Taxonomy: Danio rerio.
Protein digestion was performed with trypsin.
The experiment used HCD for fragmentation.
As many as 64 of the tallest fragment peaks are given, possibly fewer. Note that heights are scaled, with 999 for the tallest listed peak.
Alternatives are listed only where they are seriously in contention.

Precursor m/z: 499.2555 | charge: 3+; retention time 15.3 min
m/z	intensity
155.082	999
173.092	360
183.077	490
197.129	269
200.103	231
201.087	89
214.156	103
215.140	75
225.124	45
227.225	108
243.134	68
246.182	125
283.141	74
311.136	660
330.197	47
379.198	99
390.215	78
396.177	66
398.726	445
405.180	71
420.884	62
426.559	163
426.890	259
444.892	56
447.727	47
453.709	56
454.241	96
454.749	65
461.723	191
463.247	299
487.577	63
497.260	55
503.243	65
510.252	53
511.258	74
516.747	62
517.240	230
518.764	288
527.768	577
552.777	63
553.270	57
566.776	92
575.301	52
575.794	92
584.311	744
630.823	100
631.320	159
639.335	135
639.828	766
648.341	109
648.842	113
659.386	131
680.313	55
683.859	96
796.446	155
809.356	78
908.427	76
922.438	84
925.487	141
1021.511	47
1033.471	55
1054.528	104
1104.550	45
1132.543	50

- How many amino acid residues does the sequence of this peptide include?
  12 residues in total.

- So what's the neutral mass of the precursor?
  Evaluating 3 × (m/z − 1.00728) gives 1494.745 Da.

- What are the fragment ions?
  246.182: y2
659.386: y5
330.197: y5(2+)
796.446: y6
398.726: y6(2+)
925.487: y7
463.247: y7(2+)
1054.528: y8
527.768: y8(2+)
584.311: y9(2+)
648.341: y10(2+)
683.859: y11(2+)
201.087: b2
390.215: y6-NH3(2+)
454.241: y7-H2O(2+)
518.764: y8-H2O(2+)
575.301: y9-H2O(2+)
575.794: y9-NH3(2+)
639.335: y10-H2O(2+)
639.828: y10-NH3(2+)
183.077: b2-H2O
311.136: b3-H2O
173.092: a2
200.103: internal AQ
215.140: internal LE-CO
225.124: internal LE-H2O
243.134: internal LE
648.842: y10(2+)+i

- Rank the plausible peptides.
  EAQLEEHREQVK, probability 99%

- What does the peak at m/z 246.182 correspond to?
  The identity of the m/z 246.182 peak is y2: the last 2 residues (VK), charge 1+.

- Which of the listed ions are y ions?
  y2, y5, y6, y7, y8, y9, y10 and y11.

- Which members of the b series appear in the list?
  b2.